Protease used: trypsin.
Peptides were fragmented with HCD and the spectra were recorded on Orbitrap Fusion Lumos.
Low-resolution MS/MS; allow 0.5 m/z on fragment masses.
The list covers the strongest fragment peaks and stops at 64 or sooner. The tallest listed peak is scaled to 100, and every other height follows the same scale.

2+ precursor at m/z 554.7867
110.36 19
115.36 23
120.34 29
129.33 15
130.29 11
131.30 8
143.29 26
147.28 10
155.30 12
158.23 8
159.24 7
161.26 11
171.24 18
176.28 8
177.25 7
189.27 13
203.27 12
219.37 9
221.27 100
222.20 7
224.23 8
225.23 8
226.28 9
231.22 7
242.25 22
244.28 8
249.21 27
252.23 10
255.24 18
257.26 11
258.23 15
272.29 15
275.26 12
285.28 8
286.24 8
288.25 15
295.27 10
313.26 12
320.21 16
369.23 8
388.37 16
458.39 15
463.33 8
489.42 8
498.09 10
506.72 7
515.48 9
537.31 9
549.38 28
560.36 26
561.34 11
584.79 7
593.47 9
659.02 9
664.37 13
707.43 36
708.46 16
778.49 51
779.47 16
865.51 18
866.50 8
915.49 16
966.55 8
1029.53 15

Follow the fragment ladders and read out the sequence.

Neutral precursor mass: 1107.559 Da, from m/z 554.7867 at charge 2+.

Reading the y ions from the C-terminus, with water plus a proton (19.018) as the start:
y1 147.28: +128.26 = K/Q
y2 275.26: +127.98 = K/Q
y3 388.37: +113.11 = L/I
y5 560.36: +171.99 = possibly A + T, or D + G (order not shown)
y6 707.43: +147.07 = F
y7 778.49: +71.06 = A
y8 865.51: +87.02 = S
y9 966.55: +101.04 = T
How far from the last y ion to MH+? 142.02 = tentatively A + A

b series read N-terminus first; origin at a proton (1.007):
b2 143.29: +142.28 = tentatively A + A
b3 244.28: +100.99 = T
b? 549.38: +305.10 = a gap (residues unknown)

Sequence with mass gaps: [142.28 Da]TSAF[171.99 Da]L(K/Q)(K/Q). Mass does not tell L from I, so L stands for either.

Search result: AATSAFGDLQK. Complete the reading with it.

AA accounts for the 142.28 gap (calc. 142.074).
GD accounts for the 171.99 gap (calc. 172.048).
Calculated mass 1107.556 Da; observed 1107.559 Da.

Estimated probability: 0.99
Peak labels: 778.49 -> y(7) | 707.43 -> y(6) | 549.38 -> b(6) | 143.29 -> b(2) | 560.36 -> y(5) | 865.51 -> y(8) | 779.47 -> y(7) isotope | 708.46 -> y(6) isotope | 388.37 -> y(3) | 258.23 -> y(2)-17 | 313.26 -> b(4)-18 | 275.26 -> y(2) | 561.34 -> y(5) isotope | 257.26 -> y(2)-18 | 147.28 -> y(1) | 226.28 -> b(3)-18 | 244.28 -> b(3) | 866.50 -> y(8) isotope | 966.55 -> y(9)